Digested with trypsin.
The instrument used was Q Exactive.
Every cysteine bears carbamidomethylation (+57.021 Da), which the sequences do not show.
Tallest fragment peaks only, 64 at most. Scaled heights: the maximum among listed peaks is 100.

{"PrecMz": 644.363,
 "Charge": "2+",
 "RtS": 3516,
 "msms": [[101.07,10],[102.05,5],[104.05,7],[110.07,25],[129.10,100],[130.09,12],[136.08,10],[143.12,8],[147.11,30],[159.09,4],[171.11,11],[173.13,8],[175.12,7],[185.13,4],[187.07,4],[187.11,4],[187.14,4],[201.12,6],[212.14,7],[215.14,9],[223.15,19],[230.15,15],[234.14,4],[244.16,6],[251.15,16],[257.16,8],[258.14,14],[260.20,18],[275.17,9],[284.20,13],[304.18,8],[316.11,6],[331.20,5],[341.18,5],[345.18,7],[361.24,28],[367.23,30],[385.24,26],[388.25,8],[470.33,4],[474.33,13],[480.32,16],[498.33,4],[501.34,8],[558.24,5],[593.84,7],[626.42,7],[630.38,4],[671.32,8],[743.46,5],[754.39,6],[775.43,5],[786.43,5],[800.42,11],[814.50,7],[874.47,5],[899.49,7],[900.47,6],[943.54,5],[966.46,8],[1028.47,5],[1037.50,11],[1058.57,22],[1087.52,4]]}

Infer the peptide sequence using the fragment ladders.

With a charge of 2+, the precursor at m/z 644.363 amounts to 1286.711 Da as a neutral molecule.

y fragments, read from the C-terminus, starting with one water and one proton (19.018):
y1 147.11: +128.09 = K
y2 275.17: +128.06 = Q
y3 388.25: +113.08 = L/I
y4 501.34: +113.09 = L/I
y5 630.38: +129.04 = E
y6 743.46: +113.08 = L/I
y7 814.50: +71.04 = A
y8 943.54: +129.04 = E
y9 1058.57: +115.03 = D
Remainder from the last y ion to MH+: 229.15 = a gap, perhaps K + T

Take a proton (1.007) as the start and read the b series from the N-terminus:
b2 230.15: +229.14 = a gap, perhaps K + T
b3 345.18: +115.03 = D
b(n) 900.47: +555.29 = a stretch that the mass alone does not identify
MH+ minus water minus the last b ion: 369.24 = a stretch that the mass alone does not identify

Partial sequence: {229.14}DEALELLQK. Read L as L or I.

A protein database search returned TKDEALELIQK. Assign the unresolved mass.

229.14: TK, 229.143 by calculation
The whole peptide comes to 1286.708 Da, against 1286.711 measured.

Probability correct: 0.99
Assignments:
y1 +K: 147.11
y2 +Q: 275.17
y3 +I: 388.25
y4 +L: 501.34
y5 +E: 630.38
y6 +L: 743.46
y7 +A: 814.50
y8 +E: 943.54
y9 +D: 1058.57
y10(2+) +K: 593.84
b2 +TK: 230.15
b3 +D: 345.18
b8: 900.47
y1-H2O: 129.10
y1-NH3: 130.09
y2-H2O: 257.16
y2-NH3: 258.14
b2-H2O: 212.14
int. DEA: 316.11
imm(Q): 101.07
imm(E): 102.05